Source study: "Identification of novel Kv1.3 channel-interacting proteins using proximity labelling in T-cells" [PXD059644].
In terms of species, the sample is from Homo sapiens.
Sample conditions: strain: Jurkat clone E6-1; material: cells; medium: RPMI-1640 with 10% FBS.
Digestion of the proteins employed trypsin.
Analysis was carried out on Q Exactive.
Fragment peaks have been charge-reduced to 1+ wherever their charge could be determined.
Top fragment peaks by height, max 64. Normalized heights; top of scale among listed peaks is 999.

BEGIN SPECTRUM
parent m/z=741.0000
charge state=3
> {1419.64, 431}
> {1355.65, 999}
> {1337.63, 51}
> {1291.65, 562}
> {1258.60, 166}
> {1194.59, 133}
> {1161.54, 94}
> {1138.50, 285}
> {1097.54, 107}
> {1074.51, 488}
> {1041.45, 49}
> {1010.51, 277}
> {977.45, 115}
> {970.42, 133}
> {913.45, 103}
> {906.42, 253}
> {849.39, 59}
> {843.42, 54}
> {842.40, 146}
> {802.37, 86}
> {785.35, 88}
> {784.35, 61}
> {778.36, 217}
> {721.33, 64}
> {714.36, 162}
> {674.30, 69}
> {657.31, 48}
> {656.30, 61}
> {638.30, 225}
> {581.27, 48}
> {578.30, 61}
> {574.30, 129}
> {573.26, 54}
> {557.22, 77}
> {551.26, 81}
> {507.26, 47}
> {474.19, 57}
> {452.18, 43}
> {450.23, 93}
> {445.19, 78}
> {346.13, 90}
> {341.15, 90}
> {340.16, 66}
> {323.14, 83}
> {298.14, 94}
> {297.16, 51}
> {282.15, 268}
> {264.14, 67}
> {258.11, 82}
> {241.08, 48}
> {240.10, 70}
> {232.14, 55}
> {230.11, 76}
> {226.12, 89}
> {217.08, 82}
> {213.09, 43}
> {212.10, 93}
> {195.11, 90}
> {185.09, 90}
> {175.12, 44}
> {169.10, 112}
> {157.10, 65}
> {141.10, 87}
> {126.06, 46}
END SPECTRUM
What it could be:
- VSEEQTQPPSPAGAGM(ox)STAM(ox)GR: 99%
PTMs: oxidation on M16 and oxidation on M20; Formula: C88H145N27O36S2; Mass error: -0.2 ppm; Intensity explained: 60%; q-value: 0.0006; Observed mass: 2219.978 Da; Order not shown by the fragments: V1-E4, P8-S10, G13-M16, T18-M20
Identified fragments: {"y1": 175.12, "y2": 232.14, "y5": 551.26, "y6": 638.30, "y10": 970.42, "y11": 1041.45, "y12": 1138.50, "y15": 1419.64, "b4": 445.19, "b5": 573.26, "b6": 674.30, "b7": 802.37, "y7-CH4SO": 721.33, "y8-CH4SO": 778.36, "y9-CH4SO": 849.39, "y10-CH4SO": 906.42, "y11-CH4SO": 977.45, "y12-CH4SO": 1074.51, "y13-CH4SO": 1161.54, "y14-CH4SO": 1258.60, "y15-CH4SO": 1355.65, "b2-H2O": 169.10, "b3-H2O": 298.14, "b6-H2O": 656.30, "b7-H2O": 784.35, "int(PAG)": 226.12, "int(PPS-H2O)": 264.14, "int(PPS)": 282.15, "int(PAGA)": 297.16, "int(SEE)": 346.13, "int(SEEQ)": 474.19, "int(PPSPAG)": 507.26}